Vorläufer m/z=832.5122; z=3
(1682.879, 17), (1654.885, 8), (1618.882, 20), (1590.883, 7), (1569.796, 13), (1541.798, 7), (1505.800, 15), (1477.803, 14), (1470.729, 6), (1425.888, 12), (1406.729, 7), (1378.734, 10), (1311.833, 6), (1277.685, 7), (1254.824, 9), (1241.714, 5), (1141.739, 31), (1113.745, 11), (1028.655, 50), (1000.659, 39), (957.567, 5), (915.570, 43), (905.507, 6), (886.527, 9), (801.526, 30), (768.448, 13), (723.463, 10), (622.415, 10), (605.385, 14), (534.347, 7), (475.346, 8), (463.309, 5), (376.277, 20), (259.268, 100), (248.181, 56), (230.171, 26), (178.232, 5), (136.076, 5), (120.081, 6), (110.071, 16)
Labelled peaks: y1 (376.277), y2 (475.346), y3 (622.415), y4 (723.463), y5 (886.527), y6 (957.567), y10 (1241.714), b3 (801.526), b4 (915.570), b5 (1028.655), b6 (1141.739), b7 (1254.824), b8 (1311.833), b10 (1425.888), y3-NH3 (605.385), a5 (1000.659), a6 (1113.745), imm. F (120.081), imm. Y (136.076), intact tag (230.171)
Candidate sequences:
* [TMT6plex]-K[TMT6plex]VDNLIIGGGLAYTFVK[TMT6plex]	secure
Theoretical neutral mass: 2494.5132 Da
Protein match: Phosphoglycerate kinase (pgk, P40924)
Species: Bacillus subtilis
Precursor neutral mass: 2494.515 Da

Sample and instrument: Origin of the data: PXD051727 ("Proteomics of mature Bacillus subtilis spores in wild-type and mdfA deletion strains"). Source species: Bacillus subtilis PY79. Experimental condition: strain: PY79; material: mature spores; extract: high pH reversed-phase peptide fraction; fraction: 8. The proteins were cleaved with trypsin. Instrument of acquisition: Orbitrap Fusion.